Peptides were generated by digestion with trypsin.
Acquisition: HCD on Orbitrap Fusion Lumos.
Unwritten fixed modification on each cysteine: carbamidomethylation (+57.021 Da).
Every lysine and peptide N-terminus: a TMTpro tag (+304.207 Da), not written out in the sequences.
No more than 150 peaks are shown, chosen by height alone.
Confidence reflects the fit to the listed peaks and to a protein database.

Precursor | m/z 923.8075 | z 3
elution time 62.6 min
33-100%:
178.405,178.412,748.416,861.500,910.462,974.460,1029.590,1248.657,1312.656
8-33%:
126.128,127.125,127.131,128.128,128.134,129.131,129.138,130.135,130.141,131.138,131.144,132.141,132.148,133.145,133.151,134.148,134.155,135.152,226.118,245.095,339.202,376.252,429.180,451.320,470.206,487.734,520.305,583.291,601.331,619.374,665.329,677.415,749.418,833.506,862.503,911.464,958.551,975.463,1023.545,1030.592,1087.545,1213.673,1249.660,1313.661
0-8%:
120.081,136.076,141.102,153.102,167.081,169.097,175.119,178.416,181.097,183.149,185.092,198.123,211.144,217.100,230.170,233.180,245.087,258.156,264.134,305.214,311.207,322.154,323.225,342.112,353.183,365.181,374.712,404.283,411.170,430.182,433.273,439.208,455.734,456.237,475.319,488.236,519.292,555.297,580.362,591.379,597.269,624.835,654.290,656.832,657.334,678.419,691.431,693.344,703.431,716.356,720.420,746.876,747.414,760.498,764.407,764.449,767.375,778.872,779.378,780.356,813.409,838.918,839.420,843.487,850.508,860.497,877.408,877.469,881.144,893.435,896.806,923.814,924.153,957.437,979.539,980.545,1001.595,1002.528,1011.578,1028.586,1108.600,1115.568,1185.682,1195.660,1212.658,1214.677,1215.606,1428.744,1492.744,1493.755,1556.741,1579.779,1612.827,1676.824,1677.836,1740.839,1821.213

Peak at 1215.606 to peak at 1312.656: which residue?
Here the gap is 97.050, a match for proline (P) with its residue mass of 97.053.

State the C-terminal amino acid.
Arginine [R].

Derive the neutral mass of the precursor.
Subtract 1.00728 from the m/z and multiply the result by 3: 2768.401 Da.

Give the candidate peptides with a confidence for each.
AGSVELPAPSPM[Oxidation]PQLPPDTLEM[Oxidation]R, probability 99%

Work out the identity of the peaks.
tag reporter 126.128, tag reporter 127.125, tag reporter 127.131, tag reporter 128.128, tag reporter 128.134, tag reporter 129.131, tag reporter 129.138, tag reporter 130.135, tag reporter 130.141, tag reporter 131.138, tag reporter 131.144, tag reporter 132.141, tag reporter 132.148, tag reporter 133.145, tag reporter 133.151, tag reporter 134.148, tag reporter 134.155, tag reporter 135.152, internal PA-CO 141.102, internal PS-H2O 167.081, internal PA 169.097, y1 175.119, internal LP-CO 183.149, internal PS 185.092, internal PQ-CO 198.123, internal LP 211.144, internal PM[Oxidation]-CO 217.100, internal PQ 226.118, internal PM[Oxidation] 245.095, y2-CH4SO 258.156, intact tag 305.214, y2 322.154, internal PQL 339.202, internal PAPS 353.183, b1 376.252, internal PSPM[Oxidation] 429.180, internal PSPM[Oxidation] iso1 430.182, b2 433.273, y7 2+ 439.208, y8-CH4SO 2+ 455.734, y8-CH4SO 2+ iso1 456.237, internal PM[Oxidation]PQ 470.206, y8 2+ 487.734, y8 2+ iso1 488.236, b3 520.305, internal PM[Oxidation]PQL 583.291, a4 591.379, internal PAPSPM[Oxidation] 597.269, y5-CH4SO 601.331, b4 619.374, y11-CH4SO 2+ 624.835, internal PSPM[Oxidation]PQ 654.290, y11 2+ 656.832, y11 2+ iso1 657.334, y5 665.329, y6-CH4SO 716.356, a5 720.420, y13-CH4SO 2+ 746.876, b5 748.416, b5 iso1 749.418, y13 2+ 778.872, y13 2+ iso1 779.378, y6 780.356, y7-CH4SO 813.409, a6 833.506, b6-H2O 843.487, b6 861.500, b6 iso1 862.503, y7 877.408, y8-CH4SO 910.462, y8-CH4SO iso1 911.464, p 3+ 923.814, p 3+ iso1 924.153, y8-NH3 957.437, b7 958.551, y8 974.460, y8 iso1 975.463, a8 1001.595, b8-H2O 1011.578, y9-CH4SO 1023.545, b8 1029.590, b8 iso1 1030.592, y9 1087.545, a10 1185.682, b10-H2O 1195.660, b10 1213.673, b10 iso1 1214.677, y10 1215.606, y11-CH4SO 1248.657, y11-CH4SO iso1 1249.660, y11 1312.656, y11 iso1 1313.661, y13-CH4SO 1492.744, y13-CH4SO iso1 1493.755, y13 1556.741, y14-CH4SO 1579.779, y15-CH4SO 1676.824, y15-CH4SO iso1 1677.836, y15 1740.839

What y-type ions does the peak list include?
y1, y2, y5, y6, y7, y8, y9, y10, y11, y13 and y15.

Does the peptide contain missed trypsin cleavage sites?
The peptide contains none.

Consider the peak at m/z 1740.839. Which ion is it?
What appears at m/z 1740.839 is y15, namely the last 15 residues (PSPMPQLPPDTLEMR), charge 1+.

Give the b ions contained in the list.
b1, b2, b3, b4, b5, b6, b7, b8 and b10.